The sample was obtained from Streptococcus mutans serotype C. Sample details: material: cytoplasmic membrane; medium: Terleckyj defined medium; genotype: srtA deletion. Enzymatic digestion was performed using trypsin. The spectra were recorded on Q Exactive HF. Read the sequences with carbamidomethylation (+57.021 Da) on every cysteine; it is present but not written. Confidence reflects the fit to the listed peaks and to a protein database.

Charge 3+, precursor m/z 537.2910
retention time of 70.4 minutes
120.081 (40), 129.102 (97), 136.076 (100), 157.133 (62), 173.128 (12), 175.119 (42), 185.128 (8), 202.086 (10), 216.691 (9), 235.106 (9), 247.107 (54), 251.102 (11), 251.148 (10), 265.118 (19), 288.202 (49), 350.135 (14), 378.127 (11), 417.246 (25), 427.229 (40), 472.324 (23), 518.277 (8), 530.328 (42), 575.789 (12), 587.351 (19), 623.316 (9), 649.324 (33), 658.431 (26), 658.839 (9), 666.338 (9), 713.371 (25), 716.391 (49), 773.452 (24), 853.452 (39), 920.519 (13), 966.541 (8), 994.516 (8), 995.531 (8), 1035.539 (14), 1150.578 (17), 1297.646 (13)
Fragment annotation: y1 +R at 175.119, y2 +I at 288.202, y3 +E at 417.246, y4 +L at 530.328, y5 +K at 658.431, y6 +D at 773.452, y7 +F at 920.519, y8 +D at 1035.539, y8++ at 518.277, y9 +D at 1150.578, y9++ at 575.789, y10 +F at 1297.646, y10++ at 649.324, y11++ +K at 713.371, b2 +AI at 185.128, a2 at 157.133, int. FDD at 378.127, F immonium at 120.081
Likeliest peptide: AIKFDDFDKLEIR
How sure: 99%
Mods: none | Chemical formula: C74H116N18O22 | Precursor mass error: +0.0 ppm | Share of listed intensity explained: 45% | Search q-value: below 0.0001 | Source protein: Methionine--tRNA ligase (metG, A0AAX1K2M5) | Location: 561-573 | Taxon: Streptococcus mutans
Probably mixed in: EYADYLHEDLAIR [z=3] - y4 at 472.324, y5 at 587.351, y6 at 716.391, y7 at 853.452, y8 at 966.541